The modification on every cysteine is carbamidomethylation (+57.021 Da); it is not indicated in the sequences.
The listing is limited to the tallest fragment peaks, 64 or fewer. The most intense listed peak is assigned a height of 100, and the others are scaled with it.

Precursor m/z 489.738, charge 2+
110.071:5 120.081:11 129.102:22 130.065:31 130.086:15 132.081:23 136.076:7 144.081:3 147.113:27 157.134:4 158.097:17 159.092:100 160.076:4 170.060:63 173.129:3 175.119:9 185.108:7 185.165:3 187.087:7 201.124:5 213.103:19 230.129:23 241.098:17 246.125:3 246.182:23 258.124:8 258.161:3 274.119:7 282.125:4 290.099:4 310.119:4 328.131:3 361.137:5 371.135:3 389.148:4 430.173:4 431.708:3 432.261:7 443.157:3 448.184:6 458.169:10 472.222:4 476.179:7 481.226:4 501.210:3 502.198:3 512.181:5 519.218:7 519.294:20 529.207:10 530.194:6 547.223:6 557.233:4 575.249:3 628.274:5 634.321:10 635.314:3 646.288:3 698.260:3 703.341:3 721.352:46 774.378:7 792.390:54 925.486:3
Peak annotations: {"y1-H2O": 129.102, "y1-NH3": 130.086, "y1": 147.113, "immonium W": 159.092, "a2": 230.129, "int. SW-CO": 246.125, "y2": 246.182, "b2": 258.124, "int. SW": 274.119, "int. SDS": 290.099, "int. ASDS": 361.137, "int. DSW-H2O": 371.135, "int. DSW": 389.148, "y3": 432.261, "int. SDSW": 476.179, "parent-NH3++": 481.226, "y4": 519.294, "b5-H2O": 529.207, "y5": 634.321, "y6-H2O": 703.341, "y6": 721.352, "y7-H2O": 774.378, "y7": 792.390}
Candidate sequences:
1) WASDSWVK | firm
Modifications: none | Chemical formula: C46H63N11O13 | Monoisotopic mass: 977.4607 Da | Cleavages seen: 7 of 7

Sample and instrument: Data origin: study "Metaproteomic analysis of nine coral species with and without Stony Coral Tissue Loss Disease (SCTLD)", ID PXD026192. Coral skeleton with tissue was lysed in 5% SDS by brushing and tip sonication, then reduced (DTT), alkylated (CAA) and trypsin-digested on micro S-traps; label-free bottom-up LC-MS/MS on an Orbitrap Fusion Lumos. Sample conditions: organism: Meandrina meandrites; material: coral nubbin (tissue with skeleton). Proteins were subjected to digestion with trypsin. The measurements were made on Orbitrap Fusion Lumos.